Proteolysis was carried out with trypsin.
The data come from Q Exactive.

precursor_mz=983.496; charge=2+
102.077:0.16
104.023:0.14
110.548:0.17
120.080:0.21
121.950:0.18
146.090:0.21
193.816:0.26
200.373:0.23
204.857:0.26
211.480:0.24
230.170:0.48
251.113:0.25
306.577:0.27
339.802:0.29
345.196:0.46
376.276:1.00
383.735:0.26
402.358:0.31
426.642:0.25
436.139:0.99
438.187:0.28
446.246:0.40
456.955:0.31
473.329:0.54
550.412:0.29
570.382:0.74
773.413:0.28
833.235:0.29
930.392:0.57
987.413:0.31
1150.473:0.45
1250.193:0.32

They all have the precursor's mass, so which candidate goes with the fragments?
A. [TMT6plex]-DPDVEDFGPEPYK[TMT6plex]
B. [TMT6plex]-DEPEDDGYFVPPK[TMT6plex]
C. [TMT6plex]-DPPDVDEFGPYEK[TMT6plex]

[TMT6plex]-DEPEDDGYFVPPK[TMT6plex], option B. Matched b and y ions: 2 for A, 7 for B and 2 for C.

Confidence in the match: 99%
Fragment matches:
120.080,imm. F
230.170,whole tag
345.196,b1
376.276,y1
446.246,a2
473.329,y2
570.382,y3
930.392,b6
987.413,b7
1150.473,b8